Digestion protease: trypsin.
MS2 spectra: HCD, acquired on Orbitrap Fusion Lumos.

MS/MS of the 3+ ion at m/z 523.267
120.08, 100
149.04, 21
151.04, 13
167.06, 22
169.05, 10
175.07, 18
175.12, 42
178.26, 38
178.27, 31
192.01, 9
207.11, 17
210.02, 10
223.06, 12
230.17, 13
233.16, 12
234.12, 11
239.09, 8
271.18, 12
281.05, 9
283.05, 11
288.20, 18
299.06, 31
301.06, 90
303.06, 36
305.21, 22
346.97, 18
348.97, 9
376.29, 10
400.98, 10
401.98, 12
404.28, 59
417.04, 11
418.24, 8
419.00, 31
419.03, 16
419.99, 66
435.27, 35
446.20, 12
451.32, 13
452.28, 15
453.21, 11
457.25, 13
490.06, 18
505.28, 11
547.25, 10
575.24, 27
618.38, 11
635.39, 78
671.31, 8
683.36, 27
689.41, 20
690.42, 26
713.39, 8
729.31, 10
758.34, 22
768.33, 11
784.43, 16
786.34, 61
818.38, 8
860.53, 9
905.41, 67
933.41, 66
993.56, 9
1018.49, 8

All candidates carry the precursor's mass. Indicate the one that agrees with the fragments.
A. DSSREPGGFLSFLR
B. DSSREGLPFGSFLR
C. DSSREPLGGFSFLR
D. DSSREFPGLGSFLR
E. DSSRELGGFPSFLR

A, i.e. DSSREPGGFLSFLR. Matched b and y ions by option: 11 for A, 7 for B, 7 for C, 7 for D and 7 for E.

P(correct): 99%
Interpreted peaks: 120.08: imm(F), 175.07: a2, 175.12: y1, 271.18: y2-NH3, 288.20: y2, 418.24: y3-NH3, 435.27: y3, 446.20: b4, 505.28: y4-NH3, 547.25: a5, 575.24: b5, 635.39: y5, 683.36: y12++, 729.31: b7, 758.34: a8, 768.33: b8-H2O, 786.34: b8, 905.41: a9, 933.41: b9, 993.56: y9